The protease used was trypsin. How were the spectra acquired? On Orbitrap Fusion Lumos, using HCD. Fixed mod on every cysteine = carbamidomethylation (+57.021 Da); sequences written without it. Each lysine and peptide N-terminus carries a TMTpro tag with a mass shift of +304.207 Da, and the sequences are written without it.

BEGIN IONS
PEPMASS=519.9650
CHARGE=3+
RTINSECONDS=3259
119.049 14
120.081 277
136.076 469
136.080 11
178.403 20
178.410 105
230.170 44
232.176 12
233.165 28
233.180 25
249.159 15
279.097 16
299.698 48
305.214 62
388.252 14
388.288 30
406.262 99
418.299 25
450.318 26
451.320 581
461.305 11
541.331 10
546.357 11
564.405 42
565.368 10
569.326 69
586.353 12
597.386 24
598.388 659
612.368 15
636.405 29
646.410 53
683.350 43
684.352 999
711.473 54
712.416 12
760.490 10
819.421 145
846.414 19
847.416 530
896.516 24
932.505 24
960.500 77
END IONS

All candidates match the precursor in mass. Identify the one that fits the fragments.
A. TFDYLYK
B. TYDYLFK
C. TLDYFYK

TYDYLFK, choice B. b and y ion matches: 2 for A, 9 for B and 2 for C.

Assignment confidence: 98%
Peak labels: 120.081 Imm-F, 136.076 Imm-Y, 279.097 internal YD, 299.698 y2^2, 305.214 cleaved tag, 406.262 b1, 451.320 y1, 541.331 a2, 569.326 b2, 598.388 y2, 684.352 b3, 711.473 y3, 819.421 a4, 847.416 b4, 932.505 a5, 960.500 b5